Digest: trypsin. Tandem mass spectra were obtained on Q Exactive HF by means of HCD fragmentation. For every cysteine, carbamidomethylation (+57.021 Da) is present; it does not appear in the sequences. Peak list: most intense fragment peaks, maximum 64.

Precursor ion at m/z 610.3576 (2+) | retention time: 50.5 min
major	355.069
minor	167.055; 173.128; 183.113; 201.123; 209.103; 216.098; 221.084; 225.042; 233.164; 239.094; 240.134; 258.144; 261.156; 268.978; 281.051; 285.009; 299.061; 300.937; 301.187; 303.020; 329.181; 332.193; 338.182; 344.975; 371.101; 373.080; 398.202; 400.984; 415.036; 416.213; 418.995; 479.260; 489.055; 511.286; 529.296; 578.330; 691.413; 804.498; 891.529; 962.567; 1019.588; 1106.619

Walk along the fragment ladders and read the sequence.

Converting the precursor at m/z 610.3576 (2+) to neutral mass gives 1218.701 Da.

y ladder, read from the C-terminal end, beginning with water plus a proton (19.018):
y2 261.156: +242.138 = maybe E + L/I, or K + N; order not shown
y3 332.193: +71.037 = A
y4 479.260: +147.067 = F
y5 578.330: +99.070 = V
y6 691.413: +113.083 = L/I
y7 804.498: +113.085 = L/I
y8 891.529: +87.031 = S
y9 962.567: +71.038 = A
y10 1019.588: +57.021 = G
y11 1106.619: +87.031 = S
Step from the last y ion to MH+: 113.09 = L/I

Stepping through the b ions from the N-terminus, beginning from a proton (1.007):
b2 201.123: +200.116 = maybe L/I + S, or T + V; order not shown
b3 258.144: +57.021 = G
b4 329.181: +71.037 = A
b5 416.213: +87.032 = S
b6 529.296: +113.083 = L/I

These steps get as far as LSGASLLVFA[gap 242.138], leaving the gaps open. I and L are not distinguished.

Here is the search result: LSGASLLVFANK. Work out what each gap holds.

242.138 Da is NK, whose residues add up to 242.138.
Whole peptide: calculated 1218.697 Da, measured 1218.701.

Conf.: 99%
Fragment ions: 173.13 is a2, 183.11 is b2-H2O, 201.12 is b2, 216.10 is internal-SGA, 240.13 is b3-H2O, 258.14 is b3, 261.16 is y2, 301.19 is a4, 329.18 is b4, 332.19 is y3, 398.20 is b5-H2O, 416.21 is b5, 479.26 is y4, 511.29 is b6-H2O, 529.30 is b6, 578.33 is y5, 691.41 is y6, 804.50 is y7, 891.53 is y8, 962.57 is y9, 1019.59 is y10, 1106.62 is y11